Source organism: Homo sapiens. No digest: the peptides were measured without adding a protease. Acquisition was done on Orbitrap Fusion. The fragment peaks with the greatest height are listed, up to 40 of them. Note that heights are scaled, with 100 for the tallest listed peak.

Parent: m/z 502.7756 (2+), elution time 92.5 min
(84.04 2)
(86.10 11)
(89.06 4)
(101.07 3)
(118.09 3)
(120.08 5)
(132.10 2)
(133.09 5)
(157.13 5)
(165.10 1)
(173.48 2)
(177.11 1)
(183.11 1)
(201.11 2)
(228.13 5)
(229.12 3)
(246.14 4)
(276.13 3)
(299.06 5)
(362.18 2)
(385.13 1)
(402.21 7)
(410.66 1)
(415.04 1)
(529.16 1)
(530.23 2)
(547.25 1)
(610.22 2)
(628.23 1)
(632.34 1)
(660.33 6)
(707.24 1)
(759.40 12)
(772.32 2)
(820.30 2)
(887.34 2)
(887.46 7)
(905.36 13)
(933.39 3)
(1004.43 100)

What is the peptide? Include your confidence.
FQVGDLVQV, probability 98%

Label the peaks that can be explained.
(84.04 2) [Imm-Q-NH3]
(86.10 11) [Imm-L/I]
(89.06 4) [unknown]
(101.07 3) [Imm-Q]
(118.09 3) [y1]
(120.08 5) [Imm-F]
(132.10 2) [unknown]
(133.09 5) [unknown]
(157.13 5) [unknown]
(165.10 1) [unknown]
(173.48 2) [unknown]
(177.11 1) [unknown]
(183.11 1) [unknown]
(201.11 2) [unknown]
(228.13 5) [y2-H2O]
(229.12 3) [y2-NH3]
(246.14 4) [y2]
(276.13 3) [b2]
(299.06 5) [unknown]
(362.18 2) [unknown]
(385.13 1) [unknown]
(402.21 7) [unknown]
(410.66 1) [unknown]
(415.04 1) [unknown]
(529.16 1) [unknown]
(530.23 2) [b5-NH3]
(547.25 1) [b5]
(610.22 2) [unknown]
(628.23 1) [unknown]
(632.34 1) [a6]
(660.33 6) [b6]
(707.24 1) [unknown]
(759.40 12) [b7]
(772.32 2) [unknown]
(820.30 2) [unknown]
(887.34 2) [unknown]
(887.46 7) [b8]
(905.36 13) [unknown]
(933.39 3) [unknown]
(1004.43 100) [unknown]

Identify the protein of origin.
E3 ubiquitin-protein ligase MIB1 (MIB1, Q86YT6), residues 333 to 341.